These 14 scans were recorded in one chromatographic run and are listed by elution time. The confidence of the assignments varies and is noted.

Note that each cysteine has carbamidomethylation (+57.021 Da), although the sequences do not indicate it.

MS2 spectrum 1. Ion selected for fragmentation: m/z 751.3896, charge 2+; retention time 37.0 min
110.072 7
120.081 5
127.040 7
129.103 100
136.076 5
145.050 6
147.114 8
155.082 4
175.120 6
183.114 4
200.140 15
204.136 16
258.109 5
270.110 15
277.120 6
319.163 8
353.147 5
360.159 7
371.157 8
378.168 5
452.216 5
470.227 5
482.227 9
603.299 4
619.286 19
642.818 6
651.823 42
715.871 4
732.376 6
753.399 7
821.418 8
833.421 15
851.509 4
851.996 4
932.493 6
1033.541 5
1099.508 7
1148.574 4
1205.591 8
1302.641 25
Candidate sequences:
1) AKPGDTVTIHYDGK	99%
Modifications: none; Monoisotopic mass: 1500.7573 Da; Error: +4.9 ppm; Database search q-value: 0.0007
Explained peaks: 110.072 [imm(H)], 129.103 [y1-H2O], 136.076 [imm(Y)], 147.114 [y1], 155.082 [PG internal], 183.114 [b2-NH3], 200.140 [b2], 204.136 [y2], 270.110 [PGD internal], 319.163 [y3], 371.157 [PGDT internal], 452.216 [b5-NH3], 470.227 [PGDTV internal], 482.227 [y4], 603.299 [y11^2], 619.286 [y5], 642.818 [y12-H2O^2], 651.823 [y12^2], 715.871 [y13^2], 732.376 [y6], 833.421 [y7], 932.493 [y8], 1033.541 [y9], 1148.574 [y10], 1205.591 [y11], 1302.641 [y12]

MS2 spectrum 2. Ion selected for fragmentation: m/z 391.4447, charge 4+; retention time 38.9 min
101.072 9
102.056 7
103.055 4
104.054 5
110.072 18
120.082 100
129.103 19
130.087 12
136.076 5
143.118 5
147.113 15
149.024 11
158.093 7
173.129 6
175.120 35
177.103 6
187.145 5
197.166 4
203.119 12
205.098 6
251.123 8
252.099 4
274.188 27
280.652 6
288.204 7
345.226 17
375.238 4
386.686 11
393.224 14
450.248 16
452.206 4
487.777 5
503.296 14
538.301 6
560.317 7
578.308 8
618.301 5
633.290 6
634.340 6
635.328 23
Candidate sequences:
1) KETFHEMENAAVR as its M+1 isotope	90%
Modifications: none; Monoisotopic mass: 1560.7355 Da; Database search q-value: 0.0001
Explained peaks: 102.056 [imm(E)], 104.054 [imm(M)], 110.072 [imm(H)], 120.082 [imm(F)], 158.093 [y1-NH3], 175.120 [y1], 274.188 [y2], 345.226 [y3], 386.686 [b6^2], 452.206 [b7^2]

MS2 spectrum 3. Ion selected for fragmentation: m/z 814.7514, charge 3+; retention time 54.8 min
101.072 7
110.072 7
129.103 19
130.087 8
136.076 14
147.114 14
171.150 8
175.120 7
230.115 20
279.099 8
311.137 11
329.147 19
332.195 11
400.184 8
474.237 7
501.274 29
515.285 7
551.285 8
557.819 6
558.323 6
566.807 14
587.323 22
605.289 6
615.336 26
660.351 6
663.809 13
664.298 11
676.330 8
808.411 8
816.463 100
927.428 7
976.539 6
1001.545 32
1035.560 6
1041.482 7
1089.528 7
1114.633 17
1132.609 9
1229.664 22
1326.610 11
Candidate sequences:
1) KYRPDIIDLPSTNGGHATGDGQK as its M+2 isotope	90%
Modifications: none; Monoisotopic mass: 2439.2142 Da; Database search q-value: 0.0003
Explained peaks: 101.072 [imm(Q)], 110.072 [imm(H)], 129.103 [y1-H2O], 130.087 [y1-NH3], 136.076 [imm(Y)], 147.114 [y1], 230.115 [ATG internal], 332.195 [y3], 400.184 [PSTN internal], 501.274 [b8^2], 557.819 [b9^2], 558.323 [b9^2 M+1], 605.289 [y6], 660.351 [b5], 663.809 [y14^2], 676.330 [y7], 808.411 [parent-NH3^3], 927.428 [y10], 1001.545 [b8], 1041.482 [y11], 1114.633 [b9], 1326.610 [y14]

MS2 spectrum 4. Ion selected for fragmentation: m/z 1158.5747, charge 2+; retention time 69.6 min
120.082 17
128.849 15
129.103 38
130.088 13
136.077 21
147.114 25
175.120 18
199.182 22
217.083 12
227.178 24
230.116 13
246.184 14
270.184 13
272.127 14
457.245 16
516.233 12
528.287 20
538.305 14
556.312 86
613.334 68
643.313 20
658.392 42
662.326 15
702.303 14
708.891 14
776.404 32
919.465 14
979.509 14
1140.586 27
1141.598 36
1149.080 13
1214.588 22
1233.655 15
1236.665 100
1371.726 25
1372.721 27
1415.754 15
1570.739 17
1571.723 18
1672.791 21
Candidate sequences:
1) LLSTTQTSSNSKDDDESFLVK as its M+1 isotope	85%
Modifications: none; Monoisotopic mass: 2314.1176 Da; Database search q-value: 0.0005
Explained peaks: 120.082 [imm(F)], 129.103 [y1-H2O], 130.088 [y1-NH3], 147.114 [y1], 199.182 [a2], 227.178 [b2], 246.184 [y2], 1149.080 [parent-H2O^2], 1570.739 [y14]

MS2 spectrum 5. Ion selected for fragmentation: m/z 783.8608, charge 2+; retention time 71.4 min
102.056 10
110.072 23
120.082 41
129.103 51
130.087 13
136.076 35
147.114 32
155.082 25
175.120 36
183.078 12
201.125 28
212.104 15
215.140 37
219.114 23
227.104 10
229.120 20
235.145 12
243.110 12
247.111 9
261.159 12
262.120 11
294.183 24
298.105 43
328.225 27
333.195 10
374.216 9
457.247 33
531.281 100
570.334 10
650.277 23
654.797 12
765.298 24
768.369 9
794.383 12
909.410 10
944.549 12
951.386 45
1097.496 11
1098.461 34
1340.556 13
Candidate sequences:
1) AWPNSTDGFTDAQR as its M+1 isotope	90%
Modifications: none; Monoisotopic mass: 1564.6906 Da; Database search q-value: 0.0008
Explained peaks: 120.082 [imm(F)], 175.120 [y1], 374.216 [y3], 654.797 [y12^2], 794.383 [y7], 909.410 [y8], 1097.496 [y10]

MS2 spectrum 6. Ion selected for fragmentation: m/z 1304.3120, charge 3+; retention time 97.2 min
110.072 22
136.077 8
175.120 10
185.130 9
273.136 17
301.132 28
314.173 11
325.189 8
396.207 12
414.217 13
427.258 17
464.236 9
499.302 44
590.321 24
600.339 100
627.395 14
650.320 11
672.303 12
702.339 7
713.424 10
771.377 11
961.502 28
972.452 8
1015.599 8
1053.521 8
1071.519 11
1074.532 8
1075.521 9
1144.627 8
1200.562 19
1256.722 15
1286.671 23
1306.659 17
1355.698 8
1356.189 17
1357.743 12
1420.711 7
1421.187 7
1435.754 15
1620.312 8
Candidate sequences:
1) HYIEEVNSVEPIEEEQQQEEINVESSTIKPINR as its M+1 isotope	30%
2) HYIEEVNSVEPIEEEQ[Deamidated]QQEEINVESSTIKPINR	20%
3) HYIEEVNSVEPIEEEQQQ[Deamidated]EEINVESSTIKPINR	20%
4) HYIEEVNSVEPIEEEQQ[Deamidated]QEEINVESSTIKPINR	20%
Explained peaks (first sequence): 110.072 [imm(H)], 136.077 [imm(Y)], 175.120 [y1], 273.136 [a2], 301.132 [b2], 325.189 [PIN internal], 396.207 [b3-H2O], 414.217 [b3], 499.302 [y4], 627.395 [y5], 672.303 [b5], 771.377 [b6], 972.452 [b8], 1015.599 [y9], 1053.521 [b9-H2O], 1071.519 [b9], 1144.627 [y10], 1200.562 [b10], 1355.698 [y23^2], 1356.189 [y23^2 M+1], 1357.743 [y12]

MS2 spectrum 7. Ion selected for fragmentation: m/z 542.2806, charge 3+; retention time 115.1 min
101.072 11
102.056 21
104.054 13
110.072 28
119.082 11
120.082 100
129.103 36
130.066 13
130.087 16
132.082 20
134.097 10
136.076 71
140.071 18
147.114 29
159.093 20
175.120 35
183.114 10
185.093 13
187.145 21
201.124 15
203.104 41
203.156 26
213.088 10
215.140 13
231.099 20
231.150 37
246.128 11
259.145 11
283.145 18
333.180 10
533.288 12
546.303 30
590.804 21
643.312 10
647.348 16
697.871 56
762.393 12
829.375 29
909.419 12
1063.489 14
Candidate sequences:
1) TETIDVLDAVGSNIR with a sodium ion in place of a proton (+21.982 Da); the site is not settled	90%
Explained peaks: 102.056 [imm(E)], 175.120 [y1], 203.104 [a2], 213.088 [b2-H2O], 231.099 [b2], 533.288 [y10^2], 546.303 [y5], 590.804 [y11^2], 647.348 [y12^2], 697.871 [y13^2], 762.393 [y14^2], 909.419 [b8]

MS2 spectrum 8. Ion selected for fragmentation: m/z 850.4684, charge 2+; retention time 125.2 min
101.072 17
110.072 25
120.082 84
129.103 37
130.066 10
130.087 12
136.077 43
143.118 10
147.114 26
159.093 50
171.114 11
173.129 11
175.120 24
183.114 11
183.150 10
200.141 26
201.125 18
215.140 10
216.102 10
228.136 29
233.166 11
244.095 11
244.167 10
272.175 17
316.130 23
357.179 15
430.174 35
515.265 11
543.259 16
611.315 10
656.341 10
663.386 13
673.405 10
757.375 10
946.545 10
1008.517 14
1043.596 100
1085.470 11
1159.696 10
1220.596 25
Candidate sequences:
1) WENLLPPIQGGIYAK as its M+1 isotope	90%
Modifications: none; Monoisotopic mass: 1697.9141 Da; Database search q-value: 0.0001
Explained peaks: 101.072 [imm(Q)], 129.103 [y1-H2O], 130.087 [y1-NH3], 136.077 [imm(Y)], 143.118 [GI-CO internal], 147.114 [y1], 159.093 [imm(W)], 171.114 [GI internal], 200.141 [y2-H2O], 201.125 [y2-NH3], 228.136 [NL internal], 244.095 [EN internal], 316.130 [b2], 357.179 [ENL internal], 430.174 [b3], 515.265 [a4], 543.259 [b4], 656.341 [b5], 946.545 [y9], 1043.596 [y10]

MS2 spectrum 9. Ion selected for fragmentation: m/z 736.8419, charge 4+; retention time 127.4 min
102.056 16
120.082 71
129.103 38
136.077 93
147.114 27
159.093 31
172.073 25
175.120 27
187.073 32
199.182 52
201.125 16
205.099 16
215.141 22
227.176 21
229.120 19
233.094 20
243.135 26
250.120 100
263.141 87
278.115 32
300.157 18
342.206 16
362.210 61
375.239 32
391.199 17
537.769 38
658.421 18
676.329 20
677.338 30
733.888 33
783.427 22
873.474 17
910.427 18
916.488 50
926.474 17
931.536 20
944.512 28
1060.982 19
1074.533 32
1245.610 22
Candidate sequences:
1) NYLEGFVDWCDKNLDGPDKEIMER as its M+1 isotope	90%
Modifications: only the fixed ones; Monoisotopic mass: 2942.3215 Da; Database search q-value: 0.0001
Explained peaks: 102.056 [imm(E)], 120.082 [imm(F)], 136.077 [imm(Y)], 159.093 [imm(W)], 175.120 [y1], 250.120 [a2], 278.115 [b2], 300.157 [LEG internal], 391.199 [b3], 537.769 [y9^2], 677.338 [y5], 910.427 [y15^2], 1060.982 [y17^2], 1074.533 [y9]

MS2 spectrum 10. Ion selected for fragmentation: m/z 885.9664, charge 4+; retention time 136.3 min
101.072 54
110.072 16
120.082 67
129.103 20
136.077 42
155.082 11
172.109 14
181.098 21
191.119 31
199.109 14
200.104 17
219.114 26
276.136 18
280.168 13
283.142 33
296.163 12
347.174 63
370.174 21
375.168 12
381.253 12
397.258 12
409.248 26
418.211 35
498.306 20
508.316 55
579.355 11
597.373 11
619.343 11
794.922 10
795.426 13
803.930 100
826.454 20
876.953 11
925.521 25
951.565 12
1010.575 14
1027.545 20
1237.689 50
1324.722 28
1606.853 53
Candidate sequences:
1) AFQAPPTIVPTVSGGAAGFYPGQSPISEDVVTHLK as its M+2 isotope	90%
Modifications: none; Monoisotopic mass: 3537.8144 Da; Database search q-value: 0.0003
Explained peaks: 101.072 [imm(Q)], 110.072 [imm(H)], 120.082 [imm(F)], 129.103 [y1-H2O], 136.077 [imm(Y)], 155.082 [PG internal], 172.109 [QA-CO internal], 181.098 [PT-H2O internal], 191.119 [a2], 199.109 [PT internal], 200.104 [QA internal], 219.114 [b2], 276.136 [FQ internal], 283.142 [PGQ internal], 296.163 [PPT internal], 347.174 [b3], 370.174 [PGQS internal], 397.258 [y3], 409.248 [PPTI internal], 418.211 [b4], 498.306 [y4], 508.316 [PPTIV internal], 597.373 [y5], 619.343 [y11^2], 794.922 [y15-H2O^2], 795.426 [y15-H2O^2 M+1], 803.930 [y15^2], 826.454 [b8], 876.953 [y16-NH3^2], 925.521 [b9], 1027.545 [y9], 1237.689 [y11], 1324.722 [y12], 1606.853 [y15]

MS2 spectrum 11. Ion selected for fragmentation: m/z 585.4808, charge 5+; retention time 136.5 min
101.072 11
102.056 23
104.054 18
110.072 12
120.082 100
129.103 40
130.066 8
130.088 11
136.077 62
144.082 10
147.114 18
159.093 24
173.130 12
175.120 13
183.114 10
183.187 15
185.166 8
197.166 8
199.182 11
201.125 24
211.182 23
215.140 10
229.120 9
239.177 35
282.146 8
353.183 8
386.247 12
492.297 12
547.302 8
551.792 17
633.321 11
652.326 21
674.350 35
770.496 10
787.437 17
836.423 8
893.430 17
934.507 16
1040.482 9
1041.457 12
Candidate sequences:
1) KYIFGGHVAEYMEELLDDDEEKYK as its M+2 isotope	50%
Explained peaks: 102.056 [imm(E)], 104.054 [imm(M)], 110.072 [imm(H)], 120.082 [imm(F)], 129.103 [y1-H2O], 130.088 [y1-NH3], 136.077 [imm(Y)], 147.114 [y1], 551.792 [b10^2], 633.321 [b11^2], 1041.457 [y8]

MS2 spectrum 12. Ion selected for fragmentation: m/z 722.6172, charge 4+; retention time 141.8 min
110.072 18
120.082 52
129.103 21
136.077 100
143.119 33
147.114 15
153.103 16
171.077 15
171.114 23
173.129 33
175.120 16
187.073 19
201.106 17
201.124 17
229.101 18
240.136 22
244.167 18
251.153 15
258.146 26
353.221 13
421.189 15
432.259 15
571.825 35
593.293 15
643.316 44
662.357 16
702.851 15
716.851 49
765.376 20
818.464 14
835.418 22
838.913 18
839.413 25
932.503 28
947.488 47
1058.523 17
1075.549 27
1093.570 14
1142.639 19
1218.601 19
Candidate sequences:
1) HLGLEHPIESGDFPFYVLIETSGSNK as its M+1 isotope	90%
Modifications: none; Monoisotopic mass: 2885.4236 Da; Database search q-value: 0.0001
Explained peaks: 110.072 [imm(H)], 120.082 [imm(F)], 129.103 [y1-H2O], 136.077 [imm(Y)], 147.114 [y1], 251.153 [b2], 593.293 [y6], 643.316 [b12^2], 716.851 [b13^2], 765.376 [b14^2], 835.418 [y8], 838.913 [b15^2], 839.413 [b15^2 M+1]

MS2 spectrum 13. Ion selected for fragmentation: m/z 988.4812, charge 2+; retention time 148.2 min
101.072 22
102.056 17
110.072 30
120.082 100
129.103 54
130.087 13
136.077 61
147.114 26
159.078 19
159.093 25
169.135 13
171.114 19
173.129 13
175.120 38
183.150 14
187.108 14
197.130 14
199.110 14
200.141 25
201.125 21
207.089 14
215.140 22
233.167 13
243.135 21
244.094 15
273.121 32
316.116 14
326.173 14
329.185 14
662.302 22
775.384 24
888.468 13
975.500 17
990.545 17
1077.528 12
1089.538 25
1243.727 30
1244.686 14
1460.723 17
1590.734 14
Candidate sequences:
1) SANLEEELNSLLEQEEK as its M+1 isotope	98%
Modifications: none; Monoisotopic mass: 1973.9429 Da; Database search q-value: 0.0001
Explained peaks: 101.072 [imm(Q)], 102.056 [imm(E)], 129.103 [y1-H2O], 130.087 [y1-NH3], 147.114 [y1], 159.078 [b2], 273.121 [b3], 662.302 [y5], 775.384 [y6], 888.468 [y7], 975.500 [y8], 1089.538 [y9], 1460.723 [y12]

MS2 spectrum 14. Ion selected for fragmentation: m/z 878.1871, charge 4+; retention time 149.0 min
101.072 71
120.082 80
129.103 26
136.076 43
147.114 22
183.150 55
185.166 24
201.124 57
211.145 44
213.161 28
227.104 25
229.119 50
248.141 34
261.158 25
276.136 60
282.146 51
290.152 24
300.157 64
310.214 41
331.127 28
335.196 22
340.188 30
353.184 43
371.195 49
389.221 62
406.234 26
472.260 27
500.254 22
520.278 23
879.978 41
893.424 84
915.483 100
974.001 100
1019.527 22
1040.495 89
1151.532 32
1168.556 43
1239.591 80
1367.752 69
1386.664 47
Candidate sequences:
1) SDQPIVLVEGGQSTSSEAFQEWIEELHHLNK as its M+2 isotope	60%
Explained peaks: 101.072 [imm(Q)], 120.082 [imm(F)], 129.103 [y1-H2O], 147.114 [y1], 261.158 [y2], 331.127 [b3], 1019.527 [y8], 1040.495 [y17-NH3^2]

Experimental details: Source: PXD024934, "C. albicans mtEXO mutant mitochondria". Organism(s): Candida albicans. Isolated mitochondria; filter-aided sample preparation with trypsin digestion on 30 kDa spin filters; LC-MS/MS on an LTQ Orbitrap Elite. Experimental condition: material: isolated mitochondria; extract: FASP trypsin digest. The enzyme used for digestion was trypsin. Spectra were acquired by HCD fragmentation; the instrument was LTQ Orbitrap Elite.